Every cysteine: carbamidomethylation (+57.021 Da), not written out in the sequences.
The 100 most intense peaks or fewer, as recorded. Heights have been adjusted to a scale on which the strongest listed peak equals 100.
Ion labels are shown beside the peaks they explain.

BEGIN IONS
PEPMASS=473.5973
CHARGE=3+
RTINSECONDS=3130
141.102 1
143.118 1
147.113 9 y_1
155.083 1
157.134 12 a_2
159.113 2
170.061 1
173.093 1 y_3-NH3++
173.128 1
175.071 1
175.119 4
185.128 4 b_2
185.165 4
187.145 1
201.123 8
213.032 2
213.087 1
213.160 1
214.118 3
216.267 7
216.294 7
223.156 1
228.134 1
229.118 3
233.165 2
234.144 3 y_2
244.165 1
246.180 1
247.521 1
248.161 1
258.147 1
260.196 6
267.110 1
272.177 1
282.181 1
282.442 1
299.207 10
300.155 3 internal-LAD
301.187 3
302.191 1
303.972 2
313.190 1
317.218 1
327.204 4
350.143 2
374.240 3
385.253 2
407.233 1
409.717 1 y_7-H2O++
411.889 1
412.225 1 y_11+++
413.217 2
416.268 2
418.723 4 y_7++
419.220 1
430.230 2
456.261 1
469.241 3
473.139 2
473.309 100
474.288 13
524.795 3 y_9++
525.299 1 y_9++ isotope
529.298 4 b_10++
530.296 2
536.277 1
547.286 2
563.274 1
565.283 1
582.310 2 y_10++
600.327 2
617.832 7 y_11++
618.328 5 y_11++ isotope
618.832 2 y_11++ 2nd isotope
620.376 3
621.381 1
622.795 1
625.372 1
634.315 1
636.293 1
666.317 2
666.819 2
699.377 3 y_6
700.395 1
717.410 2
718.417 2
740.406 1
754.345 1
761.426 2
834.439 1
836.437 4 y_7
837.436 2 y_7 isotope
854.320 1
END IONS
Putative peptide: ALADLVHSHLQSK, almost certain
Mods: none | Formula: C62H103N19O19 | Backbone bonds with an ion: 8 of 12 | Taxon: Bos taurus

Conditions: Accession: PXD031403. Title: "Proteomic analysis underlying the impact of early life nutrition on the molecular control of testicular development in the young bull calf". Biological source: Bos taurus. Sample details: material: testes parenchyma. The enzyme used for digestion was trypsin. Spectra were recorded on Q Exactive using HCD fragmentation.